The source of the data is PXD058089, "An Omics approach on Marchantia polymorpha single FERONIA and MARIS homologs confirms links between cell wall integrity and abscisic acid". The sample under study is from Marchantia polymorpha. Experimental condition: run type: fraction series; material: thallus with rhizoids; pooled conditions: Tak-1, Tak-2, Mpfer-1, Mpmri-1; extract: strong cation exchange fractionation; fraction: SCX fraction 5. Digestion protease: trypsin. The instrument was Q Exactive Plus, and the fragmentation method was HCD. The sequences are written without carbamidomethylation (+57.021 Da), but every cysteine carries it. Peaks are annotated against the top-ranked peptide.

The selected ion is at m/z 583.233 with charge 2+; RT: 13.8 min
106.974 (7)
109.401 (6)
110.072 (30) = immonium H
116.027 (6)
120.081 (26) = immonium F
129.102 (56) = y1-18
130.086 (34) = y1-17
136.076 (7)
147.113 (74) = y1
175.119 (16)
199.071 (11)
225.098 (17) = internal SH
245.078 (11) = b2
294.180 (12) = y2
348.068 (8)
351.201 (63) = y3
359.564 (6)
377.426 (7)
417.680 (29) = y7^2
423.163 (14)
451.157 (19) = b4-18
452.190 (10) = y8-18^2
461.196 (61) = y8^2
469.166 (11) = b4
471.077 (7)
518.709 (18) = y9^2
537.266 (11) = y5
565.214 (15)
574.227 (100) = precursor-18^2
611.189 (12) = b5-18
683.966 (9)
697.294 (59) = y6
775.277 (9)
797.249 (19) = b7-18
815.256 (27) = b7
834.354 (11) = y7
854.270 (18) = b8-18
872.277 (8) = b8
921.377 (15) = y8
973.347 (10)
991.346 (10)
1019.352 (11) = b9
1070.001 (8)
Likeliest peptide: EDSHCADGFK
Conf.: high, 99%
PTMs: only the fixed ones
Monoisotopic mass: 1164.4506 Da
Measured neutral mass: 1164.451 Da
Residues whose order the peaks leave open: A6-D7